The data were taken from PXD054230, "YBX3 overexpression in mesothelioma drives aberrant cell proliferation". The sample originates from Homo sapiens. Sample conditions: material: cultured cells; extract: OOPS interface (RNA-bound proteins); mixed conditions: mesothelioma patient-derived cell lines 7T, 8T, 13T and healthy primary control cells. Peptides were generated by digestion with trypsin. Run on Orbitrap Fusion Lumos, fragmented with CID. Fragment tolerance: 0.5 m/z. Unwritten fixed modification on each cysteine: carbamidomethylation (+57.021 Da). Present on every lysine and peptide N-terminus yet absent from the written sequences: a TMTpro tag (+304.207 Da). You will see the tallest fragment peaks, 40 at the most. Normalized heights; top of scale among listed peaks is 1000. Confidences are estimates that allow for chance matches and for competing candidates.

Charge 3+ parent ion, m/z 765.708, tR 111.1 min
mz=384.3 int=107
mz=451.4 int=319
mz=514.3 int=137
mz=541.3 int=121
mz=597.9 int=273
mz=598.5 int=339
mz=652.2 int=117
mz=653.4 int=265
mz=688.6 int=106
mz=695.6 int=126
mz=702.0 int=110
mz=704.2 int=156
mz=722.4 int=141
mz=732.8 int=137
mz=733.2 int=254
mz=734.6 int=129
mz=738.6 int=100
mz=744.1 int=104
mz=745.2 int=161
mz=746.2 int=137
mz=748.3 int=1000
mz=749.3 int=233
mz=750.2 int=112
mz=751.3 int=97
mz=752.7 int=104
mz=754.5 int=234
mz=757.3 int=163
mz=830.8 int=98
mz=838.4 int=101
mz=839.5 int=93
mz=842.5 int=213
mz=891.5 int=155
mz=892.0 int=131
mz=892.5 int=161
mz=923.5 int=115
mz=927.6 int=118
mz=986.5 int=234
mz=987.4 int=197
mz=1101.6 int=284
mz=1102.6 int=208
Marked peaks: {"y_4": 514.3, "y_8": 986.5, "y_9 +D": 1101.6, "b_5": 838.4, "b_8 2+ +DQL": 597.9, "b_10 2+ +DP": 704.2, "b_13 2+ +IYV": 891.5, "y_9 iso1": 1102.6}
Best match: DSFLADQLDPIYVAYNM(ox)
P(correct): 90%
PTMs: oxidation on M17
Elemental formula: C98[13C]7H156N20[15N]2O33S
Theoretical neutral mass: 2294.1101 Da
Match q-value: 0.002
From protein: Disco-interacting protein 2 homolog B (DIP2B, Q9P265)
Order not shown by the fragments: D1-A5, D6-L8, I11-V13, A14-M17